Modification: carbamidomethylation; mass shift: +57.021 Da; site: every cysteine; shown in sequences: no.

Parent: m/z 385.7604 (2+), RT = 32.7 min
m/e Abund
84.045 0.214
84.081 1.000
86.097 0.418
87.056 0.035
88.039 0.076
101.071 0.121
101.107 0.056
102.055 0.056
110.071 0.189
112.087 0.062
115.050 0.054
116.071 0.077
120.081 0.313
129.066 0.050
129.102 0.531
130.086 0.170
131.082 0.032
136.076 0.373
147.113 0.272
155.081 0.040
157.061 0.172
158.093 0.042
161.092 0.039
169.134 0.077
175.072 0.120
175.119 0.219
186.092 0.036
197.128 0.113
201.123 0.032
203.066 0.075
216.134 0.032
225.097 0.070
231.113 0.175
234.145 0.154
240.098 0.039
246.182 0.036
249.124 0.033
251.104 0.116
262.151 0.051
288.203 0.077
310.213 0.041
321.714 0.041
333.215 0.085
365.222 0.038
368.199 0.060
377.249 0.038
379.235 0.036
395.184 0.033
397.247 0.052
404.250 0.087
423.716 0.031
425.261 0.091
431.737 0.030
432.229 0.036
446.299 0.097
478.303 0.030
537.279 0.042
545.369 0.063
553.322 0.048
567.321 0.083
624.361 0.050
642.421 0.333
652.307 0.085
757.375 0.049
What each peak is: {"147.113": "y1", "246.182": "y2", "545.369": "y5", "642.421": "y6", "321.714": "y6^2", "129.102": "y1-18", "130.086": "y1-17", "101.107": "a1", "377.249": "precursor-17^2", "84.081": "imm. K-17", "86.097": "imm. L/I"}
Rank 1: KPISVVK (confidence 70%); alternatively PKVSLVK (confidence 10%)
More than one sequence is compatible with the scan.

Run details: Origin (species): Bombyx mori. Sample conditions: material: whole animal; time: egg, freshly laid (white); stage: egg. Enzyme used for proteolysis: trypsin. Measured on Orbitrap Exploris 480 (HCD).